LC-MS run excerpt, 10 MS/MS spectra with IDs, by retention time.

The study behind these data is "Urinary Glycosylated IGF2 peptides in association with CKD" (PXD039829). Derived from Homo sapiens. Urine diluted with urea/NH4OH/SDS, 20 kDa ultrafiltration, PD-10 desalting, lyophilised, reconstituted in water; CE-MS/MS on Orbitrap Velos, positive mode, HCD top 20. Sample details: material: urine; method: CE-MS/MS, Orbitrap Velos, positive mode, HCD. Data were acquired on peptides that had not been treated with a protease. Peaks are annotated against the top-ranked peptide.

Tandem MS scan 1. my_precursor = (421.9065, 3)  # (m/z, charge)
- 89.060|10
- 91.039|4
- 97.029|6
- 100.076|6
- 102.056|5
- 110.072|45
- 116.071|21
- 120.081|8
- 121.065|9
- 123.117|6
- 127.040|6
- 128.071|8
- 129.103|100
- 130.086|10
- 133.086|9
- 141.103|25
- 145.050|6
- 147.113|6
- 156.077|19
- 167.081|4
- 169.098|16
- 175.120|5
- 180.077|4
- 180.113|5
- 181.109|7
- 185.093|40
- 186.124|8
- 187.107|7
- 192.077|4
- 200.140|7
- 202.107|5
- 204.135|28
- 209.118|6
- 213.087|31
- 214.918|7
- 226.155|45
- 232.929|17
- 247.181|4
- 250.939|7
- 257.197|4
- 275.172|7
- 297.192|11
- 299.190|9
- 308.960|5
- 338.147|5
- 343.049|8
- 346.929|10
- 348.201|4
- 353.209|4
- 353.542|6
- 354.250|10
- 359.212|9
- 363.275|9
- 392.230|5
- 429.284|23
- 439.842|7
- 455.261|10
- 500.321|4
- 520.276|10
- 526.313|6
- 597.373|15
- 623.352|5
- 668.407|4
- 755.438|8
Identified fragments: {"y2": 204.135, "y4": 429.284, "y5": 500.321, "y6": 597.373, "y6++": 299.190, "y7": 668.407, "y8": 755.438, "y11++": 526.313, "b2": 213.087, "y2-H2O": 186.124, "y2-NH3": 187.107, "a2": 185.093, "int PAK": 297.192, "int PKK": 354.250, "int PAKSA": 455.261}
Proposed sequence: PDPAKSAPAPKKG
Match probability: 0.99
Alternatives: none in contention
Stretches of unproven order: P1-D2, P3-K5, P10-K11, K12-G13

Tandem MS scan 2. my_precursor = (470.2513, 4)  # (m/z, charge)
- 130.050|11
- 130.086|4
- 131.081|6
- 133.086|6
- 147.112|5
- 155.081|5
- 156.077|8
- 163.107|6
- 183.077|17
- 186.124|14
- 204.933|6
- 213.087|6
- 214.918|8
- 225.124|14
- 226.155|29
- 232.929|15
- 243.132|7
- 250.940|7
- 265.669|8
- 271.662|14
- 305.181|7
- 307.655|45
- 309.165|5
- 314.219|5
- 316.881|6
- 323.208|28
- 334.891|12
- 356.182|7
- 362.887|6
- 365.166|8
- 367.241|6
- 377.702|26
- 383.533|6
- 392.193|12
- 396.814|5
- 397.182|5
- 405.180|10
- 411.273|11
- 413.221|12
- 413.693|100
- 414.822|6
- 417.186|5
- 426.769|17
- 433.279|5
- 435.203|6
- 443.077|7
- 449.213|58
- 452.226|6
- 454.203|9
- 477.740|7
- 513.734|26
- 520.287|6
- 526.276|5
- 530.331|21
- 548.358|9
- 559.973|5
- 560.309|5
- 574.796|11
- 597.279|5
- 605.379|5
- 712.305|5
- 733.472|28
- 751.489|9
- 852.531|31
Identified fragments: {"y3": 305.181, "y4": 433.279, "y5": 530.331, "y5++": 265.669, "y8": 852.531, "y8++": 426.769, "y15+++": 559.973, "b1": 130.050, "b9++": 513.734, "b2-H2O": 183.077, "y15+++ isotope": 560.309}
Proposed sequence: [Acetyl]-SAPDEGRRDPPKPKGKT
Match probability: 0.90
Alternatives: none in contention
From protein: Perilipin-4 (PLIN4, Q96Q06) | Location: 2-18 | Organism: Homo sapiens | Stretches of unproven order: P3-D9, P10-K12, G15-T17

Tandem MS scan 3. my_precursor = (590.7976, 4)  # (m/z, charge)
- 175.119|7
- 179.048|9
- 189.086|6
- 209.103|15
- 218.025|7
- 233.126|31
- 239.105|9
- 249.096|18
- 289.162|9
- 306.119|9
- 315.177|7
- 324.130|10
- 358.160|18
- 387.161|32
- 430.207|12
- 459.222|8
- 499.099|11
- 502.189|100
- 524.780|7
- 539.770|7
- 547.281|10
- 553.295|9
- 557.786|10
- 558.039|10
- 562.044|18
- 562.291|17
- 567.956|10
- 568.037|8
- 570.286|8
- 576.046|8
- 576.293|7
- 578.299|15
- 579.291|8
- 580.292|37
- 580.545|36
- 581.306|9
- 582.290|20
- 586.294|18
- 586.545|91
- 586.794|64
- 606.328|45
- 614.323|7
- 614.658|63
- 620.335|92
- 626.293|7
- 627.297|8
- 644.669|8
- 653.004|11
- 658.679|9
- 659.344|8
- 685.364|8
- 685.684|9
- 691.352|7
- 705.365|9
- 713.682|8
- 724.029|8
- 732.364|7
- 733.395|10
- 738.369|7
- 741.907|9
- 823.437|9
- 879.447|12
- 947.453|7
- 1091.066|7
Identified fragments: {"y9": 626.293, "y11": 879.447, "y16++": 741.907, "y17++": 823.437, "y19+++": 620.335, "y20+++": 658.679, "y22++++": 562.044, "b3": 387.161, "b4": 502.189, "b6++": 358.160, "b6+++": 239.105, "b19+++": 705.365, "y16-NH3++": 733.395, "b12-H2O++": 732.364, "precursor-H2O++++": 586.294, "precursor-NH3++++": 586.545, "y22++++ isotope": 562.291, "precursor-NH3++++ isotope": 586.794}
Proposed sequence: DRDDGRYPPRPRPRPPAGGGGGG
Match probability: 0.90
Alternatives: none in contention
From protein: Glycoprotein Xg (XG, P55808) | Location: 91-113 | Organism: Homo sapiens | Stretches of unproven order: R2-D3, G5-R6, P8-R12, P13-R14, P15-G19

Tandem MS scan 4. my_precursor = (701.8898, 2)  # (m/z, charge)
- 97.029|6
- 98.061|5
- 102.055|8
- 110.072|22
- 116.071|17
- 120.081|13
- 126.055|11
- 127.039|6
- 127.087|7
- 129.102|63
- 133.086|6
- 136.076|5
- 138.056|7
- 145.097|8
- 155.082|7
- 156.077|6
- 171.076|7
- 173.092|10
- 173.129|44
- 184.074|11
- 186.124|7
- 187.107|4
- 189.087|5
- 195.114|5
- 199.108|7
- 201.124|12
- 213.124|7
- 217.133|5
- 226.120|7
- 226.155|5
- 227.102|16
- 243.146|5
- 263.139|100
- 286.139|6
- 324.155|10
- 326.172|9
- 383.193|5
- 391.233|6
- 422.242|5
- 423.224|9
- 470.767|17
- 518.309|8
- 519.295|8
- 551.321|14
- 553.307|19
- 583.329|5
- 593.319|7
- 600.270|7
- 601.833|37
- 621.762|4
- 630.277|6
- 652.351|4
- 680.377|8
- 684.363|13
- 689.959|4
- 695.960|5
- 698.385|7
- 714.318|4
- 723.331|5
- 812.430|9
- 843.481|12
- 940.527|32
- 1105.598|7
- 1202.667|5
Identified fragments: {"y2": 263.139, "y3": 391.233, "y5": 652.351, "y9": 1105.598, "y9++": 553.307, "y10": 1202.667, "y10++": 601.833, "b2": 201.124, "y10-NH3++": 593.319, "a2": 173.129, "int PPE": 324.155, "int PEV": 326.172, "int PPEV": 423.224, "int KFNK": 518.309, "int PPEVK": 551.321, "int PPEVKF": 698.385, "Imm-E": 102.055, "Imm-F": 120.081}
Proposed sequence: SIPPEVKFNKPF
Match probability: 0.90
Alternatives: none in contention
From protein: Alpha-1-antitrypsin (SERPINA1, P01009) | Location: 383-394 | Organism: Homo sapiens | Stretches of unproven order: S1-I2, P4-K7, F8-N9, P11-F12

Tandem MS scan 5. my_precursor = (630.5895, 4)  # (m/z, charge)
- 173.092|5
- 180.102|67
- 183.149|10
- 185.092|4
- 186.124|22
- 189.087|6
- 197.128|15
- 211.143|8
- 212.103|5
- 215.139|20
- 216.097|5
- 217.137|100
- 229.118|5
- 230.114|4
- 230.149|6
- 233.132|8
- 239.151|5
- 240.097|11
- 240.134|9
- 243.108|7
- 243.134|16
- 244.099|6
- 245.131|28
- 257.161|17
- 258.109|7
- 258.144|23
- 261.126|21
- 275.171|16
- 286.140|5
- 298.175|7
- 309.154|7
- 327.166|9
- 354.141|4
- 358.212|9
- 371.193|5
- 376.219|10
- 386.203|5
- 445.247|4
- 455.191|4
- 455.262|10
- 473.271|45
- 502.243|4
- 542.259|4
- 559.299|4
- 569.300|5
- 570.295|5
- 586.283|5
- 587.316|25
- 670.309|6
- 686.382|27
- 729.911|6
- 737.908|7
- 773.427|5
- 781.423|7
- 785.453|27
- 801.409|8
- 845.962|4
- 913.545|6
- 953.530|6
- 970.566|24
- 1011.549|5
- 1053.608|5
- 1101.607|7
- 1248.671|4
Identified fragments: {"y2": 275.171, "y3": 376.219, "y4": 473.271, "y5": 587.316, "y6": 686.382, "y7": 785.453, "y8": 913.545, "y9": 970.566, "y10": 1101.607, "y11": 1248.671, "y13++": 729.911, "y14++": 773.427, "b2": 261.126, "y2-H2O": 257.161, "y2-NH3": 258.144, "y3-H2O": 358.212, "y3-NH3++": 180.102, "y4-H2O": 455.262, "y5-H2O": 569.300, "b2-CH4SO": 197.128, "a2": 233.132, "int PL-CO": 183.149, "int SP": 185.092, "int GK": 186.124, "int PL": 211.143, "int NP": 212.103, "int IE-CO": 215.139, "int NT": 216.097, "int TQ": 230.114, "int TK": 230.149, "int EQ-H2O": 240.097, "int QN": 243.108, "int IE": 243.134, "int EQ": 258.109, "int SPL": 298.175, "int PTQ-H2O": 309.154, "int PTQ": 327.166, "int IEQ": 371.193, "int SPLF": 445.247}
Proposed sequence: LM[Oxidation]IEQNTKSPLFMGKVVNPTQK
Match probability: 0.95
Alternatives: none in contention
From protein: Alpha-1-antitrypsin (SERPINA1, P01009) | Location: 397-418 | Organism: Homo sapiens | Stretches of unproven order: L1-M2, I3-K8, P10-L11, Q21-K22

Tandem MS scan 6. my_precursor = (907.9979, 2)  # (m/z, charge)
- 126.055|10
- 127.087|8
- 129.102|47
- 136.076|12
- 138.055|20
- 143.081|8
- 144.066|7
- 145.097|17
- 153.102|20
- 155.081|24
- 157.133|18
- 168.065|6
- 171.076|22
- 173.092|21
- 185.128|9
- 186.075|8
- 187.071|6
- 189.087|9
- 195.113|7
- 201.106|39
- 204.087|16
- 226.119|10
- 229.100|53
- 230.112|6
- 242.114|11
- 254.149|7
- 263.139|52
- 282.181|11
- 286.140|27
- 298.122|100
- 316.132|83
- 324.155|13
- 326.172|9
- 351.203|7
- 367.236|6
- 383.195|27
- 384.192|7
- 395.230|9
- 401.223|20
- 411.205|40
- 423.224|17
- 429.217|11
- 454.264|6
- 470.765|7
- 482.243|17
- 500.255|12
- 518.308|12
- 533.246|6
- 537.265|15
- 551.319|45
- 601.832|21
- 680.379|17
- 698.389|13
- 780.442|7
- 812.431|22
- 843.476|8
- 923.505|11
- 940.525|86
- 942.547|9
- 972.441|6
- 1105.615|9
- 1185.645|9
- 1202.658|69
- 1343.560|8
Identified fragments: {"y2": 263.139, "y6": 780.442, "y9": 1105.615, "y10": 1202.658, "y10++": 601.832, "b2": 185.128, "b3": 282.181, "b5": 500.255, "b5-H2O": 482.243, "a2": 157.133}
Proposed sequence: AIPMSIPPEVKFNKPF
Match probability: 0.90
Alternatives: none in contention
From protein: Alpha-1-antitrypsin (SERPINA1, P01009) | Location: 379-394 | Organism: Homo sapiens | Stretches of unproven order: A1-I2, M4-S5, P8-V10, K11-K14, P15-F16

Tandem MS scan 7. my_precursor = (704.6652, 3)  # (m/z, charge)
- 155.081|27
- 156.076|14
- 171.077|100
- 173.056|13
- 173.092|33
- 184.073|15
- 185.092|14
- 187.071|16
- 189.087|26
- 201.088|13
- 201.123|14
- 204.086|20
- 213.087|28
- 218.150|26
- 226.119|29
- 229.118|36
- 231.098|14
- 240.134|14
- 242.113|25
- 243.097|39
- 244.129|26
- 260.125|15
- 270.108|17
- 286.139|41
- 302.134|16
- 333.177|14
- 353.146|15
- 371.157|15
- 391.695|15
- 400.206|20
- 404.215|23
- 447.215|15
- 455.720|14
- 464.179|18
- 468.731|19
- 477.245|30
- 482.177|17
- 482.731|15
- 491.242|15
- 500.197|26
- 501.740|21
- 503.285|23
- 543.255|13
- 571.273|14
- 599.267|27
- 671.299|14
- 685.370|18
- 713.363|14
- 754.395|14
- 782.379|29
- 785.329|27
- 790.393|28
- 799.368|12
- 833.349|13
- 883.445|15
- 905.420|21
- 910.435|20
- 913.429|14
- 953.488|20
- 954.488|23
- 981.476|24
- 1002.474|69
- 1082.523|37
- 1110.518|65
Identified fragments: {"y2": 218.150, "y3": 333.177, "y4": 404.215, "y5": 503.285, "y8": 790.393, "y9": 905.420, "y10": 1002.474, "y10++": 501.740, "b2": 240.134, "b6": 782.379, "b6++": 391.695, "b7": 910.435, "b7++": 455.720, "b8": 981.476, "b8++": 491.242, "b9": 1110.518, "y2-NH3": 201.123, "b8-NH3++": 482.731, "a9": 1082.523, "int PDG": 270.108, "int VAD": 286.139, "int PDGT": 371.157, "int PDGTE": 500.197, "int QREE": 543.255, "int PDGTEV": 599.267}
Proposed sequence: [Gln->pyro-Glu]-QKQREEQAEPDGTEVADKA
Match probability: 0.99
Alternatives: none in contention
Stretches of unproven order: Q1-K2, Q3-E6, G12-E14, K18-A19

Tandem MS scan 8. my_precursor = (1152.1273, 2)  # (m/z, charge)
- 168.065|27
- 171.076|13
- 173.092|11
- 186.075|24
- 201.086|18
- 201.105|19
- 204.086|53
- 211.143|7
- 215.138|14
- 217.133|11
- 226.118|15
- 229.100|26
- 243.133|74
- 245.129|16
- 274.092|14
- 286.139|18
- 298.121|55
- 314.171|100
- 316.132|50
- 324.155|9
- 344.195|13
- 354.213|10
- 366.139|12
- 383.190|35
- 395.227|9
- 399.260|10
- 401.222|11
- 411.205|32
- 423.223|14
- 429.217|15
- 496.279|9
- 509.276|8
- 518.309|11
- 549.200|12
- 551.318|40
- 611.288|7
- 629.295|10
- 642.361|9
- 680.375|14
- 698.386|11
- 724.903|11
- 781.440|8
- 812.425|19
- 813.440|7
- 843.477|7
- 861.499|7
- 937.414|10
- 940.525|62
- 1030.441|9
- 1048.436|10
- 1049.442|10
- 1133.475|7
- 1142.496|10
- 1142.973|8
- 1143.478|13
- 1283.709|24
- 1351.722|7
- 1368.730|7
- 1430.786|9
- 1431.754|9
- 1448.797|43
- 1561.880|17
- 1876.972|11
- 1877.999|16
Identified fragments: {"y4": 509.276, "y11": 1351.722, "y12": 1448.797, "y12++": 724.903, "y13": 1561.880, "y13++": 781.440, "b2": 243.133, "b3": 314.171, "y12-H2O": 1430.786, "y12-NH3": 1431.754, "a2": 215.138, "int PMS-H2O": 298.121, "int PMS": 316.132, "int PPE": 324.155, "int PFV": 344.195, "int SIPP": 395.227, "int PPEV": 423.223, "int IPMS": 429.217, "int KFNK": 518.309, "int PPEVK": 551.318, "int PPEVKF": 698.386}
Proposed sequence: LEAIPMSIPPEVKFNKPFVF
Match probability: 0.90
Alternatives: none in contention
From protein: Alpha-1-antitrypsin (SERPINA1, P01009) | Location: 377-396 | Organism: Homo sapiens | Stretches of unproven order: L1-E2, I4-S7, P10-K16, P17-F20

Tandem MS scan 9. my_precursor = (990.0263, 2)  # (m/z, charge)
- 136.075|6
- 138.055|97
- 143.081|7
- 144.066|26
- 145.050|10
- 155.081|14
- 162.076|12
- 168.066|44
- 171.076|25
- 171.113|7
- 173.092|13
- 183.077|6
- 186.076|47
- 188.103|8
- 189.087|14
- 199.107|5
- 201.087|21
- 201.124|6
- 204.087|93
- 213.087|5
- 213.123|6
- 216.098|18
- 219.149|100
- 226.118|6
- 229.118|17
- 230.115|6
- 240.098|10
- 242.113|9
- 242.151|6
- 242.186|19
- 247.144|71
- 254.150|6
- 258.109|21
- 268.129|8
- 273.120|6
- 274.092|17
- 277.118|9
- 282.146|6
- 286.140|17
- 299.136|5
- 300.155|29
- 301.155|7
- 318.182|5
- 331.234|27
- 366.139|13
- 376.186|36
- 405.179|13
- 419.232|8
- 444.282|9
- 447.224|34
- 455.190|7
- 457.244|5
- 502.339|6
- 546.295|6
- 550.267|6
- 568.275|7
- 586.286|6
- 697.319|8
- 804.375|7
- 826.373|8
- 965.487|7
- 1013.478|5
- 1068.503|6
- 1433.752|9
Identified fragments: {"y3": 331.234, "y12": 1433.752, "b2": 247.144, "b3": 376.186, "b4": 447.224, "b5": 546.295, "a2": 219.149, "a4": 419.232, "int VEA-H2O": 282.146, "int VEA": 300.155, "int QEF": 405.179, "int QNTL": 457.244, "int FLKL": 502.339}
Proposed sequence: FVEAVEQNTLQEFLKLA
Match probability: 0.90
Alternatives: none in contention
From protein: SH3 domain-binding glutamic acid-rich-like protein 3 (SH3BGRL3, Q9H299) | Location: 77-93 | Organism: Homo sapiens | Stretches of unproven order: F1-V2, E6-L14, K15-A17

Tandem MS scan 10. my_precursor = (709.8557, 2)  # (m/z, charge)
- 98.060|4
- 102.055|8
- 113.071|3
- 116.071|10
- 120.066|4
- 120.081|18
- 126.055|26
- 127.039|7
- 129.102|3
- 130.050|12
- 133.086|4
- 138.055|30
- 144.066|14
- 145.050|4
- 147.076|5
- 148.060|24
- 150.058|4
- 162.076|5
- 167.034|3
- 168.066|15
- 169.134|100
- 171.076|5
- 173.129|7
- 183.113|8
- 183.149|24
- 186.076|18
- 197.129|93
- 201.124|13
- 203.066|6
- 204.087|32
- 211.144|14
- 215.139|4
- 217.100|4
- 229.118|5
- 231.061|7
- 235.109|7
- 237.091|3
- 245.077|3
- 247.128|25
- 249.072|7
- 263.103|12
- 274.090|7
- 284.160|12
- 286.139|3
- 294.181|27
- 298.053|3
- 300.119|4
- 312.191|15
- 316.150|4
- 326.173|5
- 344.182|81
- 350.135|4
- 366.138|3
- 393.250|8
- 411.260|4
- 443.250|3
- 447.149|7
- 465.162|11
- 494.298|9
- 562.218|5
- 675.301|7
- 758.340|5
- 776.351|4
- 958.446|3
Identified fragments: {"y1": 148.060, "y2": 247.128, "y3": 344.182, "y4": 443.250, "b2": 263.103, "b3": 350.135, "b4": 465.162, "b5": 562.218, "b6": 675.301, "b7": 776.351, "y1-H2O": 130.050, "y2-H2O": 229.118, "y3-H2O": 326.173, "b4-H2O": 447.149, "b7-H2O": 758.340, "b9-H2O": 958.446, "a2": 235.109, "int PIT-H2O": 294.181, "int SDP": 300.119, "int PIT": 312.191, "int PITV": 411.260, "Imm-E": 102.055, "Imm-F": 120.081}
Proposed sequence: FDSDPITVTVPVE
Match probability: 0.99
Alternatives: none in contention
From protein: Clusterin (CLU, P10909) | Location: 410-422 | Organism: Homo sapiens | Stretches of unproven order: F1-D2, V8-T9